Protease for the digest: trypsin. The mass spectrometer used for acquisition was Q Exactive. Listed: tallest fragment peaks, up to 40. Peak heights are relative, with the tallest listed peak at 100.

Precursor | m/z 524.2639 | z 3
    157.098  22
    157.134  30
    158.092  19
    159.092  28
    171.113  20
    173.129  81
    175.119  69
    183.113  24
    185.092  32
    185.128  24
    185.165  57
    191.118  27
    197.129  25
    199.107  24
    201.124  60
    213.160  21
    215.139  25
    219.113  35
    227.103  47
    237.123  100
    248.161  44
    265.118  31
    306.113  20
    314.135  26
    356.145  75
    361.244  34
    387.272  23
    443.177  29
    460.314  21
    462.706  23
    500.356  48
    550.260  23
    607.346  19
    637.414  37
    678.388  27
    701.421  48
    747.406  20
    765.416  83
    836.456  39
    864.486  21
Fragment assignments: y2 (248.161), y3 (361.244), y4 (460.314), y5 (607.346), y6 (678.388), y7 (765.416), y8 (864.486), b2 (265.118), y7-CH4SO (701.421), y7-H2O (747.406), a2 (237.123), SAM[Oxidation] internal (306.113), SPE internal (314.135), PEE internal (356.145), SPEE internal (443.177)
Proposed sequence: TYSPEEVSAM[Oxidation]VLTK
Estimated confidence: 99%
Mass error: +6.5 ppm | Explained intensity: 41% | Bond coverage: 8 of 13 | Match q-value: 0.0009 | Precursor neutral mass: 1569.770 Da | Residues the ladder does not order: T1-Y2, S3-E6, T13-K14